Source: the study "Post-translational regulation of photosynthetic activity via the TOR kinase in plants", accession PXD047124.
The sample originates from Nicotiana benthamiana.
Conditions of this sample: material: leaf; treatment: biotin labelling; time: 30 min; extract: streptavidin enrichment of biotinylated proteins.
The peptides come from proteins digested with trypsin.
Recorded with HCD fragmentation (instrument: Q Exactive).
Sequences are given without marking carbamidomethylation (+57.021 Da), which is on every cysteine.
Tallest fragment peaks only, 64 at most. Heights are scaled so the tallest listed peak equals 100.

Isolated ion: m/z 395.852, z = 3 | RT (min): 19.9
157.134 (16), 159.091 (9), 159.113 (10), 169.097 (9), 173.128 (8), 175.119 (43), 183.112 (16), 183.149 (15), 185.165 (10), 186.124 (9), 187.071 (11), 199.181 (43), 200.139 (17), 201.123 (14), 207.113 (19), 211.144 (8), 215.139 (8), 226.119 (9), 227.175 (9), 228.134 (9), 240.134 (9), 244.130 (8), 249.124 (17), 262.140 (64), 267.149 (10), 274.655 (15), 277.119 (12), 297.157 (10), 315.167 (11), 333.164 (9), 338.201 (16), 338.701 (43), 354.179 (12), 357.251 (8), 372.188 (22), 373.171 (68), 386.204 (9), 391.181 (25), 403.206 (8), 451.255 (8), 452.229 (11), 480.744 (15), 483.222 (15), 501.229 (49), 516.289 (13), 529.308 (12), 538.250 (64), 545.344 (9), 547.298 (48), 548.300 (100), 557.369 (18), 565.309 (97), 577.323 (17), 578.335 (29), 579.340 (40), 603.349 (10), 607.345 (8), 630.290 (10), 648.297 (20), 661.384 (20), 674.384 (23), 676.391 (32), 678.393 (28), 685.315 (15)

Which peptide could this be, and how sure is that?
KGEGEFFEDK (0.99)

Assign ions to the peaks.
{"262.14": "y2", "391.18": "y3", "538.25": "y4", "685.32": "y5", "186.12": "b2", "315.17": "b3", "372.19": "b4", "501.23": "b5", "648.30": "b6", "244.13": "y2-H2O", "373.17": "y3-H2O", "169.10": "b2-NH3", "297.16": "b3-H2O", "354.18": "b4-H2O", "483.22": "b5-H2O", "630.29": "b6-H2O"}

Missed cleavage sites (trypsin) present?
1 left uncut: after K1.

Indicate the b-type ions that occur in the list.
b2, b3, b4, b5 and b6.

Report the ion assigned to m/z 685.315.
Assignment for m/z 685.315: y5, i.e. the last 5 residues (FFEDK), charge 1+.

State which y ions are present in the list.
y2, y3, y4 and y5.